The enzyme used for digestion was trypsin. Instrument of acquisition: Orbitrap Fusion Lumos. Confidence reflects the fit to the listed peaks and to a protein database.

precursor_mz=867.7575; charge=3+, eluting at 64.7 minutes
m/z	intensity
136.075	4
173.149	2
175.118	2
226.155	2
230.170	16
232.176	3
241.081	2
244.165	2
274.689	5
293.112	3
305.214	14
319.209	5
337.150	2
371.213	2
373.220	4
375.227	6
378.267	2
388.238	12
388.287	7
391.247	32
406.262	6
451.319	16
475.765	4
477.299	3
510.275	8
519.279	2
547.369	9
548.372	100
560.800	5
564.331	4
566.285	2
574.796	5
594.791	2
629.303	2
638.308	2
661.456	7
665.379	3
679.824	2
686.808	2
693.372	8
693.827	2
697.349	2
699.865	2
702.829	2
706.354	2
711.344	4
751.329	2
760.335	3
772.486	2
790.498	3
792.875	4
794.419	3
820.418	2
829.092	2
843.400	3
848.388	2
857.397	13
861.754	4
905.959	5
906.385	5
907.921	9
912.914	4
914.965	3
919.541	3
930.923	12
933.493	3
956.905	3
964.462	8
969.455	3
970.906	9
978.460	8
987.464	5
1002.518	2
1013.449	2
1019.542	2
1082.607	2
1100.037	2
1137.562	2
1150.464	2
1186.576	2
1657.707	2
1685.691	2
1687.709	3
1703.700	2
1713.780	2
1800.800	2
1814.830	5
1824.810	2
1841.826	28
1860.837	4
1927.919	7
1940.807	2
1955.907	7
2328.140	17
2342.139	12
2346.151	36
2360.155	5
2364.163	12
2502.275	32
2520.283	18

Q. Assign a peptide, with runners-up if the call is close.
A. (tmtpro)-TASETRS(ph)EGSEYEEIPK(tmtpro)
Confidence in the match: confident, 98%
Lower-ranked matches: nothing close

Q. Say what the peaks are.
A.
136.08  Imm-Y
274.69  y2++
305.21  tag ion
378.27  a1
406.26  b1
451.32  y1
475.77  b6++
477.30  b2
510.28  b7-H3PO4++
548.37  y2
564.33  b3
574.80  b8-H3PO4++
661.46  y3
665.38  a4
686.81  b10-H2O++
693.37  b4
711.34  b11-H3PO4++
751.33  b11-H2O++
760.34  b11++
772.49  y4-H2O
790.50  y4
792.88  b12-H3PO4++
794.42  b5
857.40  b13-H3PO4++
861.75  parent-H2O+++
905.96  y13-H3PO4++
906.39  b13++
919.54  y5
933.49  b6-NH3
970.91  b14++
978.46  b15-H3PO4++
1019.54  b7-H3PO4
1082.61  y6
1713.78  b13-H3PO4
1940.81  b14
1955.91  b15-H3PO4

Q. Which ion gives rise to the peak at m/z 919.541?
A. The peak at m/z 919.541 is assigned to y5, which represents the last 5 residues (EEIPK), charge 1+.

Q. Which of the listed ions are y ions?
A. y1, y2, y3, y4, y5 and y6.

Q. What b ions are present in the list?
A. b1, b2, b3, b4, b5, b6, b11, b13 and b14.

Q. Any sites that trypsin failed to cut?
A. Yes; the enzyme missed 1, after R6.